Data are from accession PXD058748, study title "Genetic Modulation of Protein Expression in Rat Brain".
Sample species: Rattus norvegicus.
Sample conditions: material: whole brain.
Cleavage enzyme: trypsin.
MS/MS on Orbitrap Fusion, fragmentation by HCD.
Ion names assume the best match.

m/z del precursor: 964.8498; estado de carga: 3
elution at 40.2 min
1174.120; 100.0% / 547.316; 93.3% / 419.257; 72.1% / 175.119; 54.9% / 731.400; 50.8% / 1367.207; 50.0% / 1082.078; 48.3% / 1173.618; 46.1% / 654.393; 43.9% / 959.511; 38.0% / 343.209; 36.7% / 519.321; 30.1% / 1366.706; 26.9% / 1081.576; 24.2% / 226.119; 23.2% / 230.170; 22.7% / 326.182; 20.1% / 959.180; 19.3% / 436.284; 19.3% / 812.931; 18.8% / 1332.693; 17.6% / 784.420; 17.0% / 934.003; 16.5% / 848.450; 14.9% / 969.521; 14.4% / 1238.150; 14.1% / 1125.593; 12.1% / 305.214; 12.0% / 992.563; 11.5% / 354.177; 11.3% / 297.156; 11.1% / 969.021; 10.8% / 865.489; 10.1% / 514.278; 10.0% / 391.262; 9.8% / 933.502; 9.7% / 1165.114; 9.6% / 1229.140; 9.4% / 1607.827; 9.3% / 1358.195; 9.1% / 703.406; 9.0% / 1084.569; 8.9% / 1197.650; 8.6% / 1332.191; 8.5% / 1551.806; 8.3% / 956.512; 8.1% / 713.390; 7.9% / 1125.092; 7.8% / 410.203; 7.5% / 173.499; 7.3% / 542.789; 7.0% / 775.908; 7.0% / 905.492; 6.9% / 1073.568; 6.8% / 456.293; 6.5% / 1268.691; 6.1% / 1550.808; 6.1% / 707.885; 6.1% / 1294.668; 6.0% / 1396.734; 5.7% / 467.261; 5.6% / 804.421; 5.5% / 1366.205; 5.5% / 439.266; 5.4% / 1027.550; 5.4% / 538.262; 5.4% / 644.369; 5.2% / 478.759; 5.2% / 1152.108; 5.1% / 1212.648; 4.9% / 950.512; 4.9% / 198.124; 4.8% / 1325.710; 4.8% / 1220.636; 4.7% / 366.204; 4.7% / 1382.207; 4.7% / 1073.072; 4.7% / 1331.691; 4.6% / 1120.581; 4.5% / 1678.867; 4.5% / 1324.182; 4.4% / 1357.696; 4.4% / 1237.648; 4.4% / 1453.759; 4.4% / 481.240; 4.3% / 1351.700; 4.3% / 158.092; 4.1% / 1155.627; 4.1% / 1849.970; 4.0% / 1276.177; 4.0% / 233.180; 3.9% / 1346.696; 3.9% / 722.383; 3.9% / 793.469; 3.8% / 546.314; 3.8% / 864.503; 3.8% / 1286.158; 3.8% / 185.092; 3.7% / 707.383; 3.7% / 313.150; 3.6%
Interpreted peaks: y1 (175.119) | y3 (343.209) | y4 (456.293) | y6 (654.393) | y14^2+ (707.383) | y16^2+ (784.420) | y17^2+ (812.931) | y18^2+ (848.450) | y20^2+ (933.502) | y21^2+ (969.021) | y23^2+ (1081.576) | y24^2+ (1125.092) | y25^2+ (1173.618) | y26^2+ (1237.648) | b1 (419.257) | b2 (547.316) | b3 (644.369) | b4 (731.400) | b6 (956.512) | b7 (1027.550) | b8 (1084.569) | b9 (1197.650) | b10 (1268.691) | b11 (1325.710) | y1-NH3 (158.092) | y3-NH3 (326.182) | y4-NH3 (439.266) | y7-NH3 (793.469) | y8-NH3 (864.503) | y10-NH3 (992.563) | y11-NH3 (1155.627) | y12-NH3 (1212.648) | y14-NH3 (1396.734) | y15-NH3 (1453.759) | y16-NH3 (1550.808) | y16-NH3^2+ (775.908) | y17-NH3 (1607.827) | y17-NH3^2+ (804.421) | y18-NH3 (1678.867) | y23-NH3^2+ (1073.072) | y25-NH3^2+ (1165.114) | y26-NH3^2+ (1229.140) | b4-H2O (713.390) | a1 (391.262) | a2 (519.321) | a4 (703.406) | precursor-NH3^3+ (959.180) | PS internal (185.092) | QP-CO internal (198.124) | QP internal (226.119) | PQA internal (297.156) | QPS internal (313.150) | PQAG internal (354.177) | QPSP internal (410.203) | PQAGL internal (467.261) | PSPQA internal (481.240) | PSPQAG internal (538.262) | tag ion (305.214) | y14^2+ 13C (707.885) | y20^2+ 13C (934.003) | precursor-NH3^3+ 13C (959.511) | y21^2+ 13C (969.521) | y23-NH3^2+ 13C (1073.568) | y23^2+ 13C (1082.078) | y24^2+ 13C (1125.593) | y25^2+ 13C (1174.120) | y16-NH3 13C (1551.806)
Best candidate: [+304.2071]-NQPSPQAGLAGPGPSGYGAARPTIPAR
Confidence: very strong, 99%
Molecular formula: C120[13C]7H203N37[15N]2O38
Precursor mass error: -1.8 ppm
Bonds covered: 15 of 26
Protein: Synaptojanin-1 (Synj1, Q62910)
Residues: 1172-1198
Observed mass: 2891.528 Da